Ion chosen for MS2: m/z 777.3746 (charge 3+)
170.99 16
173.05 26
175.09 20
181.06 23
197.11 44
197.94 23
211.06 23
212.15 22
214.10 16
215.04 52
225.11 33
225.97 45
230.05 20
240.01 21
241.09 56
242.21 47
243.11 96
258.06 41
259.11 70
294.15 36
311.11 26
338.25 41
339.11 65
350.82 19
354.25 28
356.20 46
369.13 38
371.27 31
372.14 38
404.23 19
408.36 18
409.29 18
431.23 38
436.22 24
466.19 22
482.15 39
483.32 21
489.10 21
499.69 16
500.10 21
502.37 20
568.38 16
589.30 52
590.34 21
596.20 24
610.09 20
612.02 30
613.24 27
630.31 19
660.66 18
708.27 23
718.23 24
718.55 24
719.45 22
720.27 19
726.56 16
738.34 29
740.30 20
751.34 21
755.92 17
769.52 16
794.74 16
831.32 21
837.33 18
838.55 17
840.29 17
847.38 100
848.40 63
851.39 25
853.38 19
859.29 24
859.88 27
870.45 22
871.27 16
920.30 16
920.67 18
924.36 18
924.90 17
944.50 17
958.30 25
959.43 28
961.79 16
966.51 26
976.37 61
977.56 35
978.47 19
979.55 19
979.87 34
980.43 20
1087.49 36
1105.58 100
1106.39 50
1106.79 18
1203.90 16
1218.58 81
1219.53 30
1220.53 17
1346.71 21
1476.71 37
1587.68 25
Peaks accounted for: y3 +RQK = 431.23, y4 +A = 502.37, y5 +S = 589.30, y6 +E = 718.23, y7 +E = 847.38, y8 +E = 976.37, y9 +E = 1105.58, y9 3+ = 369.13, y10 +L = 1218.58, y10 2+ = 610.09, y11 +Q = 1346.71, y12 2+ +E = 738.34, y14 2+ +LE = 859.88, b2 +QN = 243.11, b3 +I = 356.20, y8-NH3 = 959.43, y13-NH3 = 1587.68, b2-H2O = 225.11, b3-NH3 = 339.11, b4-H2O = 466.19, b5-NH3 = 596.20, b8-H2O = 966.51, a2 = 215.04, y5 isotope = 590.34, y7 isotope = 848.40, y8 isotope = 977.56, y9 isotope = 1106.39, y10 isotope = 1219.53
First choice: QNIQELEEQLEEEESARQK (almost certain, 99%)
Modifications: none
Formula: C95H156N28O40
Calculated mass: 2329.1034 Da
Share of listed intensity explained: 41%
Backbone bonds with an ion: 13 of 18
Source protein: Myosin-9 (MYH9, P35579)
Residues: 943-961
Organism: Homo sapiens
Precursor neutral mass: 2329.102 Da
Residues the ladder does not order: Q1-N2, Q4-E5, L6-E7, R17-K19

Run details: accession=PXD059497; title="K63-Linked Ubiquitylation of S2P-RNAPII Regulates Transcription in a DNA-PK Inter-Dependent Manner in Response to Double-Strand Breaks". The specimen is from Homo sapiens. The sample: strain: U2OS; material: cell lysate immunoprecipitate; treatment: untreated control; antibody: control IgG; extract: immunoprecipitation, on-bead digestion. The digestion used trypsin. The mass spectrometer used was Orbitrap Fusion Lumos, with HCD as the fragmentation method. Fragment m/z values are accurate only to about 0.5.